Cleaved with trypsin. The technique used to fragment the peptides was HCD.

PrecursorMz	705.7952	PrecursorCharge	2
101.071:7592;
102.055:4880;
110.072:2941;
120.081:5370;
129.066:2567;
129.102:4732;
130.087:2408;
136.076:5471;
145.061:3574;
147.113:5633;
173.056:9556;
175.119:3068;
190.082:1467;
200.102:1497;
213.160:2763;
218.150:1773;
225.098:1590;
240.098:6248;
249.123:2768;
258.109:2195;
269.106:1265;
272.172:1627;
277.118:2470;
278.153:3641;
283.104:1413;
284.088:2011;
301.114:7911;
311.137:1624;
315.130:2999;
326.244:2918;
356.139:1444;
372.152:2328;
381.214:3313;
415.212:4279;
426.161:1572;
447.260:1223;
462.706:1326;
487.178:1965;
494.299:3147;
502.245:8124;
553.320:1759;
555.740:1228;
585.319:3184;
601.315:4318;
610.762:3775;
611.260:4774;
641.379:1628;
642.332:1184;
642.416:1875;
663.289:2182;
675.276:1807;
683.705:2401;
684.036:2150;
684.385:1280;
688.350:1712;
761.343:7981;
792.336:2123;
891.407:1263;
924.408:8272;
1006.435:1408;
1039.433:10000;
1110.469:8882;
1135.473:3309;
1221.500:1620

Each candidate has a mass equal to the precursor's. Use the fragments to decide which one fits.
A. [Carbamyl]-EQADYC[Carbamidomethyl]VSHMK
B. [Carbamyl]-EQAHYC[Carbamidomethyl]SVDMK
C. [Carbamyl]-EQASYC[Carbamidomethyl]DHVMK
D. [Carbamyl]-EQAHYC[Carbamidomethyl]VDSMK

Choice A ([Carbamyl]-EQADYC[Carbamidomethyl]VSHMK).

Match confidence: 99%
Assignments: 147.113 is y1, 278.153 is y2, 415.212 is y3, 502.245 is y4, 601.315 is y5, 761.343 is y6, 924.408 is y7, 462.706 is y7^2+, 1039.433 is y8, 1110.469 is y9, 555.740 is y9^2+, 173.056 is b1, 301.114 is b2, 372.152 is b3, 487.178 is b4, 129.102 is y1-H2O, 130.087 is y1-NH3, 1221.500 is y10-NH3, 610.762 is y10-H2O^2+, 611.260 is y10-NH3^2+, 283.104 is b2-H2O, 284.088 is b2-NH3, 145.061 is a1, 200.102 is QA internal, 225.098 is SH internal, 269.106 is HM internal, 315.130 is QAD internal, 356.139 is SHM internal, 101.071 is immonium Q, 102.055 is immonium E, 110.072 is immonium H, 136.076 is immonium Y